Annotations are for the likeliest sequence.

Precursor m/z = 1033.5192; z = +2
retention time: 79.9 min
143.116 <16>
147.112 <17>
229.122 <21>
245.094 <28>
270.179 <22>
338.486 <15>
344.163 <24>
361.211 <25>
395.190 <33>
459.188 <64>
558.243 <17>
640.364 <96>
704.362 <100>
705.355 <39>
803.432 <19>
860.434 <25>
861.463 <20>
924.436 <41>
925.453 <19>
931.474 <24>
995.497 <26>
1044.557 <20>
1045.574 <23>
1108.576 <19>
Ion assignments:
  147.11 y1
  361.21 y3
  704.36 y6
  924.44 y8
  995.50 y9
  1108.58 y10
  270.18 b3
  640.36 y6-64
  803.43 y7-64
  143.12 a2
  344.16 int. PM[Oxidation]V
  459.19 int. PM[Oxidation]VD
Sequences that fit:
* GLVESMANGVLAGYPM[Oxidation]VDVK | 0.90
Modifications: oxidation on M16 | Molecular formula: C90H148N22O29S2 | Share of listed intensity explained: 62% | Backbone bonds with an ion: 7 of 19 | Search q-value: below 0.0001 | Species: Streptococcus pneumoniae | Neutral mass: 2065.024 Da | Stretches of unproven order: G1-V3, E4-V10, G13-Y14, P15-V17, D18-V19

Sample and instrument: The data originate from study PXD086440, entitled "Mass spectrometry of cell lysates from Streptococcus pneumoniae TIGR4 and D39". The study covers Streptococcus pneumoniae TIGR4 and Streptococcus pneumoniae D39. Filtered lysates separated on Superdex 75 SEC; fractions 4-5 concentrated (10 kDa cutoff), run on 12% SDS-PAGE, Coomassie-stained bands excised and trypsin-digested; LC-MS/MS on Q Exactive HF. Recorded for this sample: strain: TIGR4; genotype: wild type; material: cell lysate; extract: size-exclusion fractions 4-5, >10 kDa, SDS-PAGE band. Cleaved with trypsin. The spectra were recorded on Q Exactive HF.